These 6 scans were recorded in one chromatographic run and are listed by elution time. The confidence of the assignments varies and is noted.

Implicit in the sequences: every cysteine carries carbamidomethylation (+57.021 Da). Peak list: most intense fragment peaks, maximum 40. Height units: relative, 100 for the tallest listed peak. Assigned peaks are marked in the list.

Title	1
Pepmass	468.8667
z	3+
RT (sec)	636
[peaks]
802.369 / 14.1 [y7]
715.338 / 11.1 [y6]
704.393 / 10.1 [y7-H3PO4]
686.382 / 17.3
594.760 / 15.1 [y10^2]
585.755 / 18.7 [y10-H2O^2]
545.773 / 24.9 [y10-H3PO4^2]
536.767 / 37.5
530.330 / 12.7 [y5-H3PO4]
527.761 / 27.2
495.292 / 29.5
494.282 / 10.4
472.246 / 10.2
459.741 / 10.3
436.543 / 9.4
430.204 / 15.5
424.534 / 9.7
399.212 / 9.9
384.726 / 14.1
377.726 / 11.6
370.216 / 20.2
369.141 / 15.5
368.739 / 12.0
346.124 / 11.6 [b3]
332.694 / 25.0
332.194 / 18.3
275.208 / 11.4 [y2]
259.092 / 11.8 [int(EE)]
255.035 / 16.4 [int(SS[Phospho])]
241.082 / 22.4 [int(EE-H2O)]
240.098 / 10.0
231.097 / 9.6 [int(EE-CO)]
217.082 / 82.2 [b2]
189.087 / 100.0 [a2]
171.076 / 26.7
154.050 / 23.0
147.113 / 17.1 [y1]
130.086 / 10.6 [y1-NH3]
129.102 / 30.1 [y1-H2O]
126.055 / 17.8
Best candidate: SEEEQSSSS[Phospho]VKK [50%]; or SEEEQSSS[Phospho]SVKK [40%]; or SEEEQSS[Phospho]SSVKK [5%]
Positional isomers that this scan does not fully resolve.

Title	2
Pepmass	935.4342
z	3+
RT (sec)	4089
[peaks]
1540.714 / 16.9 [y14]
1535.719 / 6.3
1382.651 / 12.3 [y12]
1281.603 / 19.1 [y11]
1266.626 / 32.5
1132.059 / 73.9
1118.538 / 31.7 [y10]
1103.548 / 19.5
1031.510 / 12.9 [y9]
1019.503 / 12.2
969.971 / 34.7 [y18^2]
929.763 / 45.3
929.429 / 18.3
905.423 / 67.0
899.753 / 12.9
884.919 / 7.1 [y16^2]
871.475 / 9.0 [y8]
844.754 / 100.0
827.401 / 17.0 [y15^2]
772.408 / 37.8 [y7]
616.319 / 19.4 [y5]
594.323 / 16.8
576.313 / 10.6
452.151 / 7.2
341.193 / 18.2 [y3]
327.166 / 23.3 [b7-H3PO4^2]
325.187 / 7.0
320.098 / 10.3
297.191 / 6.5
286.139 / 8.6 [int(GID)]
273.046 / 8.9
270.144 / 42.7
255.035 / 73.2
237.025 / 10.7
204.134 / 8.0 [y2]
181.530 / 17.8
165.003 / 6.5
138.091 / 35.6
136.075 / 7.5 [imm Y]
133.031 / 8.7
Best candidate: MS[Phospho]ARGPAIGIDLGTTYSCVGVFQHGK via the M+2 peak [90%]
Mods: phosphorylation on S2

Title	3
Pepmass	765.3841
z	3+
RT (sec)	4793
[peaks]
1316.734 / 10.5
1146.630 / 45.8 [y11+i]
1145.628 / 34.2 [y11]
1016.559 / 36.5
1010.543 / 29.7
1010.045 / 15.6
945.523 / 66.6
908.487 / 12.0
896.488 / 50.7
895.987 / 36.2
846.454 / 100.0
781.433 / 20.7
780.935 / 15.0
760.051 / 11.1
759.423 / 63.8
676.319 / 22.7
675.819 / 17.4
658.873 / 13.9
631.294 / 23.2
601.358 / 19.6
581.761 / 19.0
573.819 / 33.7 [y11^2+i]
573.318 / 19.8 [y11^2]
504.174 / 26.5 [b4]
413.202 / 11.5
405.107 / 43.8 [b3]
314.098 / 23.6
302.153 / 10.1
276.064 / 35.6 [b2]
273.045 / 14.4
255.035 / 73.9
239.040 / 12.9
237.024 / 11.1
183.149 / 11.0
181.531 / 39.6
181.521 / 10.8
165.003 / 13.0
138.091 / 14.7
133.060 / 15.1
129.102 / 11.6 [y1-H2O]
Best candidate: DCEVVMMIGLPGAGKTTWVTK via the M+1 peak [60%]

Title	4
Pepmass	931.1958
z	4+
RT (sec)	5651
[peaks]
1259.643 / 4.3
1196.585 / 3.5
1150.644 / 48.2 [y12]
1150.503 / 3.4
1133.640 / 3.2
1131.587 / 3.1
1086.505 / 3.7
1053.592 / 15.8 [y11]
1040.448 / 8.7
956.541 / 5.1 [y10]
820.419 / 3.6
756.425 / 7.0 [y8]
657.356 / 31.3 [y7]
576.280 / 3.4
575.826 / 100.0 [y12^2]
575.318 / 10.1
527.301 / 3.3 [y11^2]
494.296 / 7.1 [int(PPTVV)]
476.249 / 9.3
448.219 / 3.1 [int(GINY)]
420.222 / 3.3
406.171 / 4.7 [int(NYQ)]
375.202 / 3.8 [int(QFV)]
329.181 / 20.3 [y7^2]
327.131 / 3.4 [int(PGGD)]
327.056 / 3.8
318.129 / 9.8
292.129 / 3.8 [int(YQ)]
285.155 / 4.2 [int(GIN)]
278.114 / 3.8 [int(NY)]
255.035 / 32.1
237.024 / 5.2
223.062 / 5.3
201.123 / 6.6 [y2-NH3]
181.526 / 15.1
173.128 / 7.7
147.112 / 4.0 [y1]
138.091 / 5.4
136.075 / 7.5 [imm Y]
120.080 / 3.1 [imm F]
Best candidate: RT[Phospho]IQFVDWCPT[Phospho]GFKVGINYQPPTVVPGGDLAK via the M+1 peak [50%]; or RTIQFVDWCPT[Phospho]GFKVGINY[Phospho]QPPTVVPGGDLAK via the M+1 peak [5%]
Positional isomers that this scan does not fully resolve.

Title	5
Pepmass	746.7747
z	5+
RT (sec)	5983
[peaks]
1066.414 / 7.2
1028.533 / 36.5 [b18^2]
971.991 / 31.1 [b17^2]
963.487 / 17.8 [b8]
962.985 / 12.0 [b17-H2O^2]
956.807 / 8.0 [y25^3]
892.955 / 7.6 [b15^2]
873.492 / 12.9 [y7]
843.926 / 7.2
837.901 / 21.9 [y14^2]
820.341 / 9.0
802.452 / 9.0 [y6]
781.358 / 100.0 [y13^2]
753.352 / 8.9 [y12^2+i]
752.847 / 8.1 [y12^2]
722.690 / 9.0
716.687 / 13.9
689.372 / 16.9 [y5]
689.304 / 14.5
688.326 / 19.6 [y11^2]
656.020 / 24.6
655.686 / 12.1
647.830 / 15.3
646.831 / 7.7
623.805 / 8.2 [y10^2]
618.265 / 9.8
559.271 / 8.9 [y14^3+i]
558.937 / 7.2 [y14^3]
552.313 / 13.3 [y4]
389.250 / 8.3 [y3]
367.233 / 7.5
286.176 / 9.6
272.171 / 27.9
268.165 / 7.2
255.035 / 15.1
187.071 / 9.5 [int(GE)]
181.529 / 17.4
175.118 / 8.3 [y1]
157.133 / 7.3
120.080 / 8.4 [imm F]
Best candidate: IPNFW[Trp->Kynurenin]VTTFVNHPQVSALLGEEDEEALHYLTR [30%]

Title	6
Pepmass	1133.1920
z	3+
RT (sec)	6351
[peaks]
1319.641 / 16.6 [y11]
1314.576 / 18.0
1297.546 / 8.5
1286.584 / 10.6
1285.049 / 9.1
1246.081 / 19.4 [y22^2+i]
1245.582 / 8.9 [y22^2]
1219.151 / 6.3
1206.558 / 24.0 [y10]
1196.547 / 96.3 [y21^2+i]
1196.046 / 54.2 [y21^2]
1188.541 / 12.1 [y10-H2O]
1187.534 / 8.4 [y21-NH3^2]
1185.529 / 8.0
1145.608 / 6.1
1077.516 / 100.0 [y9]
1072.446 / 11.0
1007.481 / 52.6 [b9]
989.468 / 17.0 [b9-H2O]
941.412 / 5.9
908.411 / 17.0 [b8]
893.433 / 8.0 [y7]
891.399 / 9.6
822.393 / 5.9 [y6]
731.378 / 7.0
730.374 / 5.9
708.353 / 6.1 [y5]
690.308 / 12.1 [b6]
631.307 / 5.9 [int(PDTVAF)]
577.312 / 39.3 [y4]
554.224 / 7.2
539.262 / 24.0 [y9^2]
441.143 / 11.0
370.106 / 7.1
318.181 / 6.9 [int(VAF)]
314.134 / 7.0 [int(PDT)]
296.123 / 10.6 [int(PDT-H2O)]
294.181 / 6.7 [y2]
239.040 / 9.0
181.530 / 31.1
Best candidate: YNPDTVAFVPISGWNGDNMLEPSANMPWFK [90%]
Mods: none | Mass error: -1.2 ppm | Cleavage: one end was not made by the enzyme

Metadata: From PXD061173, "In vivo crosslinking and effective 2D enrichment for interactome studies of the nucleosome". Taxonomy: Homo sapiens. The study improves an in vivo crosslinking mass spectrometry workflow using the azide-tagged crosslinker DSBSO, combining affinity enrichment on DBCO magnetic beads with size exclusion chromatography to map protein-protein interactions. Whole K562 cells or their nuclear extracts were crosslinked in replicates, and several SEC fractions per sample were analysed by LC-MS. Conditions of this sample: strain: K562; material: whole cells; treatment: in vivo crosslinking with DSBSO; dose: 2 mM DSBSO; extract: DBCO bead affinity enrichment of crosslinked peptides, size exclusion fractionation; fraction: SEC fraction 10. Peptides were produced with trypsin as the protease. Precursors were fragmented using HCD; instrument: Orbitrap Eclipse.